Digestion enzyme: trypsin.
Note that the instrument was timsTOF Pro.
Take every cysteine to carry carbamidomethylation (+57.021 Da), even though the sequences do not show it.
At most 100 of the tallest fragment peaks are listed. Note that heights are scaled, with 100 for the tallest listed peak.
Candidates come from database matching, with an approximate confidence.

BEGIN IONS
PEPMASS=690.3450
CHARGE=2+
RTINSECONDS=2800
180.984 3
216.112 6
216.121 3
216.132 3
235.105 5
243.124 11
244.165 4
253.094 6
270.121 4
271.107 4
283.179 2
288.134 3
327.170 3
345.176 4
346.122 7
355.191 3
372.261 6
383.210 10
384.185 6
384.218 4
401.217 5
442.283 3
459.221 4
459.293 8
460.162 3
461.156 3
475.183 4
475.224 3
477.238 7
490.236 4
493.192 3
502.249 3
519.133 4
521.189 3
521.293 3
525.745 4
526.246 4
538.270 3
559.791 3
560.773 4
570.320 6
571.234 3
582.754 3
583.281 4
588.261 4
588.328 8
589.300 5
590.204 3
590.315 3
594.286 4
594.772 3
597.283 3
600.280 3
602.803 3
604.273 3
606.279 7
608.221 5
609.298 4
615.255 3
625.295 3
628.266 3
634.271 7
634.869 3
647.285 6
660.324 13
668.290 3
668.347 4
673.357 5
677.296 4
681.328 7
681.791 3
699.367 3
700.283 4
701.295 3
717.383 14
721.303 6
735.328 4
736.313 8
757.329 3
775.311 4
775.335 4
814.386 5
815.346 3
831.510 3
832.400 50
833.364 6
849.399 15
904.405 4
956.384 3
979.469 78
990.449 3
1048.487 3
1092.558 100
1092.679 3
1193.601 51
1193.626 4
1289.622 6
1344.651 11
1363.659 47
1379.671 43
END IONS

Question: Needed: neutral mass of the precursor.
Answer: 1378.675 Da, where the mass equals 2 times (m/z − 1.00728).

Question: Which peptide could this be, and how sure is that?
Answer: WTLFDEESKPK (0.99)

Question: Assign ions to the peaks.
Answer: 216.132 = int SK | 244.165 = y2 | 270.121 = b2-H2O | 288.134 = b2 | 345.176 = int ESK | 346.122 = int EES | 372.261 = y3 | 383.210 = b3-H2O | 401.217 = b3 | 459.293 = y4 | 490.236 = y8^2 | 521.189 = int FDEE | 538.270 = y9-NH3^2 | 570.320 = y5-H2O | 588.328 = y5 | 681.328 = p-H2O^2 | 699.367 = y6-H2O | 717.383 = y6 | 814.386 = y7-H2O | 832.400 = y7 | 979.469 = y8 | 1092.558 = y9 | 1193.601 = y10 | 1379.671 = p

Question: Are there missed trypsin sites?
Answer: No.

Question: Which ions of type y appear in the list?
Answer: y2, y3, y4, y5, y6, y7, y8, y9 and y10.

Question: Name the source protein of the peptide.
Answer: Galectin-3-binding protein A-like (LOC113047552, A0A6P6JXQ4, Carassius auratus), residues 19 to 29; it is shared, with other genes numbering 4.

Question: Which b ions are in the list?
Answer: b2 and b3.